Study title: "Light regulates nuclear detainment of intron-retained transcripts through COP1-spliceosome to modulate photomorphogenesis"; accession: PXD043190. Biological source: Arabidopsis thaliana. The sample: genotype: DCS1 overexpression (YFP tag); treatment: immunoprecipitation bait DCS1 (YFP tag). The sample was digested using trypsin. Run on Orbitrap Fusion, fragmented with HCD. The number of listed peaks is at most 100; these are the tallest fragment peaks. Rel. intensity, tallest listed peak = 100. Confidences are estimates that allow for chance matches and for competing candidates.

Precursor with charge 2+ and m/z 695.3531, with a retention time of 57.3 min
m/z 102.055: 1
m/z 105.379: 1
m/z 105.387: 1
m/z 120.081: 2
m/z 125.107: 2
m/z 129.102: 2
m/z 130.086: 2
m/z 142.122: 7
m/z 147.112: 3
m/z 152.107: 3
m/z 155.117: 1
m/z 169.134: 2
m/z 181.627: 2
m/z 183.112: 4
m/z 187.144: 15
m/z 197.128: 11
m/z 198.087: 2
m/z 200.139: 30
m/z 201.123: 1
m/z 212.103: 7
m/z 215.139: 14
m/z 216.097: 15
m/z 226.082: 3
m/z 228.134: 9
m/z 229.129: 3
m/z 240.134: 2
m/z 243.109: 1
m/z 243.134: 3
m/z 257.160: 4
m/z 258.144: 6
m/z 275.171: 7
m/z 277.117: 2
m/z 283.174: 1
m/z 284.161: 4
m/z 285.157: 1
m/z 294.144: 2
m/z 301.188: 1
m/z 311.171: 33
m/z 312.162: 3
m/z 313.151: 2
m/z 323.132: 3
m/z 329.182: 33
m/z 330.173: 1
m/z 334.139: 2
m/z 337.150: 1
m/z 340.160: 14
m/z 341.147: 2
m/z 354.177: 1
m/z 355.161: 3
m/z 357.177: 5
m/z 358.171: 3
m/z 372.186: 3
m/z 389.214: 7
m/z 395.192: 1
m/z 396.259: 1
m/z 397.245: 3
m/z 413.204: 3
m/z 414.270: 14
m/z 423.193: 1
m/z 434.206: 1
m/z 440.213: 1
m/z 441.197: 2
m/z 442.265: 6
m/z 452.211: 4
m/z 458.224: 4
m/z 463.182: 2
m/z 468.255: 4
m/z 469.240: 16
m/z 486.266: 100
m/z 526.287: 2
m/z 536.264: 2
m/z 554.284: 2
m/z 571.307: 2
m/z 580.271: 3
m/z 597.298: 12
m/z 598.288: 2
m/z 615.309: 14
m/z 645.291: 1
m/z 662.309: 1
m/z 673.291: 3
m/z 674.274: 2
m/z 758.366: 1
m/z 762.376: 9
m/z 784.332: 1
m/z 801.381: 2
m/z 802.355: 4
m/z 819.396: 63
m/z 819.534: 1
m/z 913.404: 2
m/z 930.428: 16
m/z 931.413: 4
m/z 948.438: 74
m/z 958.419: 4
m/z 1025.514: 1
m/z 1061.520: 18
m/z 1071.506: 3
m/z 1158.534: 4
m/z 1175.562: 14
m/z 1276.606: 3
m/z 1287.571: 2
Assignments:
y1	147.112
y2	275.171
y3	389.214
y4	486.266
y5	615.309
y6	762.376
y7	819.396
y8	948.438
y9	1061.520
y10	1175.562
y11	1276.606
b2	215.139
b3	329.182
b4	442.265
b5	571.307
y1-H2O	129.102
y1-NH3	130.086
y2-H2O	257.160
y2-NH3	258.144
y3-NH3	372.186
y4-H2O	468.255
y4-NH3	469.240
y5-H2O	597.298
y7-H2O	801.381
y8-H2O	930.428
y8-NH3	931.413
y10-NH3	1158.534
b2-H2O	197.128
b3-H2O	311.171
b5-NH3	554.284
b7-NH3	758.366
a2	187.144
a3	301.188
a4	414.270
internal-TN-H2O	198.087
internal-NI-CO	200.139
internal-PN	212.103
internal-TN	216.097
internal-NI	228.134
internal-NQ	243.109
internal-IE	243.134
internal-FE	277.117
internal-EPN-H2O	323.132
internal-EGF	334.139
internal-PNQ	340.160
internal-EPN	341.147
internal-NIE	357.177
internal-TNIE	458.224
internal-EGFE	463.182
imm E	102.055
imm F	120.081
Sequences that fit:
- LTNIEGFEPNQK (0.99)
Elemental formula: C61H96N16O21
Share of listed intensity explained: 85%
Bond coverage: 11 of 11
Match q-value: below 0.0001
Observed mass: 1388.692 Da
Residues the ladder does not order: none